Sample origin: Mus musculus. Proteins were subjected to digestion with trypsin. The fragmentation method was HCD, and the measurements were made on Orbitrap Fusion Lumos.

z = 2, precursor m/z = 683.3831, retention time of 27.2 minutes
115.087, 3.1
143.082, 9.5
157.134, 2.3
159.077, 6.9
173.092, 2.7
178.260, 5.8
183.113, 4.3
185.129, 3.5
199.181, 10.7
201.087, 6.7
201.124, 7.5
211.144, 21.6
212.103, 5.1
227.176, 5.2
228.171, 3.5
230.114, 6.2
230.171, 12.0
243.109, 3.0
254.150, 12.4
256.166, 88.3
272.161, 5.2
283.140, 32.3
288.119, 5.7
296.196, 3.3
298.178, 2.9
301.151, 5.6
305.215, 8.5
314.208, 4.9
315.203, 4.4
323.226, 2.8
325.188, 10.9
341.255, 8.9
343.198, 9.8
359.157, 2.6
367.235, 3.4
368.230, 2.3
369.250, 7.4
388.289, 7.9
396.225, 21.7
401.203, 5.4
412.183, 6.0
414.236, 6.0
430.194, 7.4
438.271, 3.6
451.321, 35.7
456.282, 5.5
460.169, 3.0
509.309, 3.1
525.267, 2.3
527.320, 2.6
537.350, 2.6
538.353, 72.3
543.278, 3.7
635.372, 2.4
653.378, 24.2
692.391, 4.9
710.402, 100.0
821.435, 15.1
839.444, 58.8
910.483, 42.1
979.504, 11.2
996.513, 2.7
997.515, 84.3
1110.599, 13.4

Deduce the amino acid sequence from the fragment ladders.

The precursor ion (m/z 683.3831, charge 2+) has a neutral mass of 1364.752 Da.

y-ion series, C-terminus onward, starting at 19.018 (water plus a proton):
y1 451.321: +432.303 = K(+304.21)
y2 538.353: +87.032 = S
y3 653.378: +115.025 = D
y4 710.402: +57.024 = G
y5 839.444: +129.042 = E
y6 910.483: +71.039 = A
y7 997.515: +87.032 = S
y8 1110.599: +113.084 = L/I
Taking the last y ion from MH+ leaves 255.16 = perhaps R + V (order unknown)

Here is the b series, read from the N-terminus and starting from a proton (1.007):
b2 143.082: +142.075 = possibly A + A
b3 256.166: +113.084 = L/I
b4 369.250: +113.084 = L/I
b5 456.282: +87.032 = S
b6 527.320: +71.038 = A

Putting the steps together: [gap 142.075]LLSAEGDSK[TMTpro]. This is not a full sequence. L is written for L/I.

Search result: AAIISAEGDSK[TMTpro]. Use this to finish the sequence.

- AA: calculated 142.074, observed 142.075
Its calculated mass is 1364.747 Da, and the precursor gives 1364.752.

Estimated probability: 99%
Peak identities:
| m/z | ion |
|---|---|
| 115.087 | a2 |
| 143.082 | b2 |
| 157.134 | internal AI-CO |
| 159.077 | internal SA |
| 173.092 | internal AE-CO |
| 183.113 | internal IS-H2O |
| 185.129 | internal AI |
| 199.181 | internal II-CO |
| 201.087 | internal AE |
| 201.124 | internal IS |
| 227.176 | internal II |
| 228.171 | a3 |
| 254.150 | internal ISA-H2O |
| 256.166 | b3 |
| 272.161 | internal ISA |
| 288.119 | internal SAE |
| 296.196 | internal IIS-H2O |
| 305.215 | cleaved tag |
| 314.208 | internal IIS |
| 341.255 | a4 |
| 369.250 | b4 |
| 401.203 | internal ISAE |
| 438.271 | b5-H2O |
| 451.321 | y1 |
| 456.282 | b5 |
| 509.309 | b6-H2O |
| 527.320 | b6 |
| 538.353 | y2 |
| 635.372 | y3-H2O |
| 653.378 | y3 |
| 692.391 | y4-H2O |
| 710.402 | y4 |
| 821.435 | y5-H2O |
| 839.444 | y5 |
| 910.483 | y6 |
| 979.504 | y7-H2O |
| 997.515 | y7 |
| 1110.599 | y8 |